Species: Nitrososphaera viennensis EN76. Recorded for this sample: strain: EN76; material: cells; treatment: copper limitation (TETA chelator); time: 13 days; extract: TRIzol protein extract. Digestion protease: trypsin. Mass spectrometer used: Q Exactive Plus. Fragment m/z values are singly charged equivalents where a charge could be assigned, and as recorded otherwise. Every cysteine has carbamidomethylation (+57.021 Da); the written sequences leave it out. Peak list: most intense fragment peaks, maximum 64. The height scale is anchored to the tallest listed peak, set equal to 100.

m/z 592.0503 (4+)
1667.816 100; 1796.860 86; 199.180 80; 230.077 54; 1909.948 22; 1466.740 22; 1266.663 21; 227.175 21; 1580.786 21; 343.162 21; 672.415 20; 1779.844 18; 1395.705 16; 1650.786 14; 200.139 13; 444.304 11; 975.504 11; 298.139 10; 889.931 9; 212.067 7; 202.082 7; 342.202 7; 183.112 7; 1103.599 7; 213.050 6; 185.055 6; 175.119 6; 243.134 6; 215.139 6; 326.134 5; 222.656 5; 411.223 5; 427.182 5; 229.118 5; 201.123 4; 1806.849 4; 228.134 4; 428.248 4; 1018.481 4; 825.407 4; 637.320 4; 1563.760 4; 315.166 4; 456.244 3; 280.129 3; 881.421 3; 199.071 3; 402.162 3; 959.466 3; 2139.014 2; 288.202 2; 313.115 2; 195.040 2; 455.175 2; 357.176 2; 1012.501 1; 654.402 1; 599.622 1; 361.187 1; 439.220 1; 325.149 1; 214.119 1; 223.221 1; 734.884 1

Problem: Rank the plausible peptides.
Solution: LLDNLESNAEYKGMDLDRLR
Conf.: very strong
Other possibilities: nothing close

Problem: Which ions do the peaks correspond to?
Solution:
- 1667.816: y14
- 1796.860: y15
- 199.180: a2
- 230.077: int(DN)
- 1909.948: y16
- 1466.740: y12
- 1266.663: y10
- 227.175: b2
- 1580.786: y13
- 343.162: int(LDN)
- 672.415: y5
- 1779.844: y15-NH3
- 1395.705: y11
- 1650.786: y14-NH3
- 200.139: int(NL-CO)
- 444.304: y3
- 975.504: y8
- 889.931: y15-H2O^2
- 202.082: int(SN)
- 342.202: b3
- 1103.599: y9
- 175.119: y1
- 243.134: int(LE)
- 215.139: int(LE-CO)
- 222.656: y3^2
- 229.118: int(LD)
- 201.123: int(LD-CO)
- 1806.849: b16
- 228.134: int(NL)
- 428.248: a4
- 825.407: y14-H2O^2
- 637.320: y16^3
- 1563.760: y13-NH3
- 456.244: b4
- 402.162: int(ESNA)
- 2139.014: y18
- 288.202: y2
- 357.176: int(NLE)
- 1012.501: y17^2
- 654.402: y5-H2O
- 599.622: y15^3
- 439.220: b4-NH3

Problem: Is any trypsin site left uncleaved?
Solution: 2: after K12 and R18.

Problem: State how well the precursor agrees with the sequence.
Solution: The calculated value is m/z 592.0509, and the resulting error is -1.0 ppm.

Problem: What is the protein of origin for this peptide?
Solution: Large ribosomal subunit protein uL22 (rpl22p, A0A060HD96), residues 97 to 116.